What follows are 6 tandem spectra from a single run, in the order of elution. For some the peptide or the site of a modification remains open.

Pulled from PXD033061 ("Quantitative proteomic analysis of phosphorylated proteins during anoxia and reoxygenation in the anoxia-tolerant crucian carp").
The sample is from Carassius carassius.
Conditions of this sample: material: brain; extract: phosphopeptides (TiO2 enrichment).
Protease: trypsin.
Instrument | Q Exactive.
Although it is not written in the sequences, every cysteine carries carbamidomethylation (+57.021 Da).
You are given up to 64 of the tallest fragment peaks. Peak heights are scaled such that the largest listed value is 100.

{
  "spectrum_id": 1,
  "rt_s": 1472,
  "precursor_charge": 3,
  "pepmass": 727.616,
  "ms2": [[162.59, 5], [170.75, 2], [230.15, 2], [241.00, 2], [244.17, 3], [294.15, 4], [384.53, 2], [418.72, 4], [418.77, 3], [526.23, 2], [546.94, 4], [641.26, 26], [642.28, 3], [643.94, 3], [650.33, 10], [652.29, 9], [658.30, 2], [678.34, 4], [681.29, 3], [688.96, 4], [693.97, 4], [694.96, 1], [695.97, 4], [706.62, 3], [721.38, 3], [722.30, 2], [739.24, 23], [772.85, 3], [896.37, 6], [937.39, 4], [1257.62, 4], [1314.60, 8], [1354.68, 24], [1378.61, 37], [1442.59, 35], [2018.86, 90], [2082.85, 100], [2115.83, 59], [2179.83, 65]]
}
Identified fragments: y2-CH4SO at 230.15, y2 at 294.15, b5-H3PO4 at 526.23, b6-H3PO4 at 641.26, precursor-H3PO4+++ at 694.96, b6 at 739.24, y7 at 937.39, y11-CH4SO at 1378.61, y11 at 1442.59
Candidate: RGS[+79.9663]QDDPFNM[+15.9949]DRDQEM[+15.9949]K 90%
Order not fixed by the main ion series: R1-D6, P7-M10, D11-E15, M16-K17

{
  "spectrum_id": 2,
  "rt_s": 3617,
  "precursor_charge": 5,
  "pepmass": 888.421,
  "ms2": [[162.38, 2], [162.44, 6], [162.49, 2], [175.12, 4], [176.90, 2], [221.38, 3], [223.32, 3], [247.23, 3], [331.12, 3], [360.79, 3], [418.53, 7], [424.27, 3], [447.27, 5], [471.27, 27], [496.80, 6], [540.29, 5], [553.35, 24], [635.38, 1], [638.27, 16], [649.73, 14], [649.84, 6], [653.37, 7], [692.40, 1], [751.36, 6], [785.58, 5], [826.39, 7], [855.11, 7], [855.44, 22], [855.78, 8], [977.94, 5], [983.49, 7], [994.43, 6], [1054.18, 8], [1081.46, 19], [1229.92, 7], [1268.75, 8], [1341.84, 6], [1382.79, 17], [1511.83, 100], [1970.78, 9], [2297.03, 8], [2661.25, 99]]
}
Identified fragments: y1 at 175.12, internal QSD at 331.12, b8++ at 447.27, y4 at 471.27, b9++ at 496.80, y5-H3PO4 at 540.29, b10++ at 553.35, y5 at 638.27, y6-H3PO4 at 653.37, y9-H3PO4 at 983.49, y8 at 994.43, y9 at 1081.46, b34+++ at 1229.92, b11 at 1268.75, b12 at 1382.79, b13 at 1511.83
Candidate: RRPTPATLVIYNEPSASGDDKQTTSNQTEAQSDQLS[+79.9663]PAQR 90%
Order not fixed by the main ion series: R1-L8, P14-Q31, D33-Q34, P37-Q39

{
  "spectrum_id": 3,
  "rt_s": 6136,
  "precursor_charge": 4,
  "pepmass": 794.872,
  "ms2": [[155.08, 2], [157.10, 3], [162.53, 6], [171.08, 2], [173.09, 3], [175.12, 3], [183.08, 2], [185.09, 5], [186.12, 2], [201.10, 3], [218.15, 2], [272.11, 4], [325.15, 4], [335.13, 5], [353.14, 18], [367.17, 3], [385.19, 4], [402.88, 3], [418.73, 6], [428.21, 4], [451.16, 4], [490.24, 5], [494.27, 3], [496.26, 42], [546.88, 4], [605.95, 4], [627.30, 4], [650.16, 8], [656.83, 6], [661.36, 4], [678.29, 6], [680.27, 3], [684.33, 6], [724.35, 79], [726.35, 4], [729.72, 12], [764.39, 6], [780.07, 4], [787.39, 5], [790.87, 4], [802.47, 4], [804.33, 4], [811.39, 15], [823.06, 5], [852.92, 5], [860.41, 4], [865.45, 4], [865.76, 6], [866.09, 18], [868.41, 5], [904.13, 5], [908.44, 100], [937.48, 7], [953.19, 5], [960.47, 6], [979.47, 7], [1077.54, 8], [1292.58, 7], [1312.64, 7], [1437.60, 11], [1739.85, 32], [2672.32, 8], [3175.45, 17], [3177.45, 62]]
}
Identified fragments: internal PS-CO at 157.10, a2 at 173.09, y1 at 175.12, b2-H2O at 183.08, internal PS at 185.09, internal GK at 186.12, y9++ at 490.24, y4 at 496.26, y5 at 627.30, b11++ at 680.27, y6 at 724.35, y7 at 811.39, y16++ at 852.92, y23+++ at 865.76, y8 at 908.44, y9 at 979.47, y12 at 1292.58
Candidate: EAS[+79.9663]TLEDETRFILGKNPSEAPSPMPSHR 50% / EAST[+79.9663]LEDETRFILGKNPSEAPSPMPSHR 35% / EASTLEDET[+79.9663]RFILGKNPSEAPSPMPSHR 5%
Localization is not certain.

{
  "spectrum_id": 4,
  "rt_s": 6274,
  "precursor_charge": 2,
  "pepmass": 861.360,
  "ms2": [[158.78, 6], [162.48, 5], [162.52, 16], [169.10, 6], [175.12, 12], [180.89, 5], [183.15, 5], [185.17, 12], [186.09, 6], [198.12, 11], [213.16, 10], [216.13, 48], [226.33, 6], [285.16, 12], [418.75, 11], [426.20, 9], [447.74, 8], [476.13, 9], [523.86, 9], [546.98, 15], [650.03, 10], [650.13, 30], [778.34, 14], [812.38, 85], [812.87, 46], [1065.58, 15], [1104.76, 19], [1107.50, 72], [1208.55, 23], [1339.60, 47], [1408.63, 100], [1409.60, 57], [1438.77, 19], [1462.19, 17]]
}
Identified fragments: y1 at 175.12, b2-H2O at 198.12, b2 at 216.13, b3-H3PO4 at 285.16, y6 at 778.34, precursor-H3PO4++ at 812.38, y9 at 1107.50, y10 at 1208.55, y11 at 1339.60, y12-H3PO4 at 1408.63
Candidate: SKS[+79.9663]MTSELEEMVDR 85%
Order not fixed by the main ion series: S1-K2, S6-L8, E9-D13

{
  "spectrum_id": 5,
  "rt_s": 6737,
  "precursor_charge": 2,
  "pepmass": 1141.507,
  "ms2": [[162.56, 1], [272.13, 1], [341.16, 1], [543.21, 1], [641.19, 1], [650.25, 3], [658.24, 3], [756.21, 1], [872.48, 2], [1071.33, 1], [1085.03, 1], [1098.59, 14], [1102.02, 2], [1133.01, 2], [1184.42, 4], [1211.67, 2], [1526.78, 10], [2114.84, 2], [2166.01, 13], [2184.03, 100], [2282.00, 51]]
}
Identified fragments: b2 at 272.13, b3-H3PO4 at 341.16, b5-H3PO4 at 543.21, b5 at 641.19, b6-H3PO4 at 658.24, b6 at 756.21, y8 at 872.48, b8 at 1071.33, y10 at 1098.59, precursor-NH3++ at 1133.01, b9 at 1184.42, y11 at 1211.67, y13 at 1526.78, precursor at 2282.00
Candidate: RDS[+79.9663]SDDWEIPEGQITLGQR 70% / RDSS[+79.9663]DDWEIPEGQITLGQR 15%
Localization is not certain.

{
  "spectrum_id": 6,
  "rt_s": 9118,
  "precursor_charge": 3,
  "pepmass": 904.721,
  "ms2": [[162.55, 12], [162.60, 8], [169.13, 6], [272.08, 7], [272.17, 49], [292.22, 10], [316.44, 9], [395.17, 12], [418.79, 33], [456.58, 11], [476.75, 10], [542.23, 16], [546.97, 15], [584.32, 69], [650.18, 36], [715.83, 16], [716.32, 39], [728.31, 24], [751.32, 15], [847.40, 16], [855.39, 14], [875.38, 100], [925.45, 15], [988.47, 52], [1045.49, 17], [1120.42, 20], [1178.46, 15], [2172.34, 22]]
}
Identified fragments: y2 at 272.17, b4 at 395.17, b5 at 542.23, y5 at 584.32, b13++ at 715.83, b6 at 728.31, y6 at 751.32, b7 at 875.38, y9-H3PO4 at 925.45, b8 at 988.47, b9 at 1045.49, y11-NH3 at 1178.46
Candidate: [+42.0106]-ASHGFWFLGAENASGDGSQS[+79.9663]PNTPR 85%
Order not fixed by the main ion series: A1-G4, A10-A13, S14-Q19, P21-T23, P24-R25